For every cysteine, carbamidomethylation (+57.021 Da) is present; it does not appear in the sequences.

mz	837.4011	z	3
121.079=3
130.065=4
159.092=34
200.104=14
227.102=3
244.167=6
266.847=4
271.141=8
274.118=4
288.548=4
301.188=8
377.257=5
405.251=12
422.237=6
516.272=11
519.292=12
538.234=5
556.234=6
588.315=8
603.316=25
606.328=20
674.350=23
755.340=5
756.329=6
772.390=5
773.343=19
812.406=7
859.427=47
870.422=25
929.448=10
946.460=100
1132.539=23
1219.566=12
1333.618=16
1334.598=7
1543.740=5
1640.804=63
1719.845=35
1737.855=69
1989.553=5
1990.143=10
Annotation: {"y2 +PK": 244.17, "y3 +G": 301.19, "y6 +SNT": 603.32, "y7 +A": 674.35, "y9 +GQ": 859.43, "y10 +S": 946.46, "y11 +W": 1132.54, "y12 +S": 1219.57, "y13 +N": 1333.62, "y15 +PI": 1543.74, "y16 +P": 1640.80, "y17 +P": 1737.86, "b2 +AQ": 200.10, "b3 +A": 271.14, "b8": 773.34, "y17-H2O": 1719.85, "b6-NH3": 556.23, "b8-H2O": 755.34, "int EP": 227.10, "int SW": 274.12, "int PPPI": 405.25, "int PPIN": 422.24, "int PPPIN": 519.29, "int PPPINS": 606.33, "immonium W": 159.09}
Ranked matches:
* AQASTNAEPPPINSWSGQASNTGPK - near certain, 99%
PTMs: none
Elemental formula: C106H164N32O39
Monoisotopic mass: 2509.1833 Da
Bonds covered: 14 of 24
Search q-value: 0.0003
From protein: Phosducin-like protein (LOC113507826, A0A7E5X070)
Protein positions: 41-65
Taxon: Trichoplusia ni

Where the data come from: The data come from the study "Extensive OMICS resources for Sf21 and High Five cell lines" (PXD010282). Organisms in this study: Spodoptera frugiperda and Trichoplusia ni. The peptides come from proteins digested with trypsin. Multiply charged fragments may be listed at their singly charged m/z, since the data were charge-deconvoluted.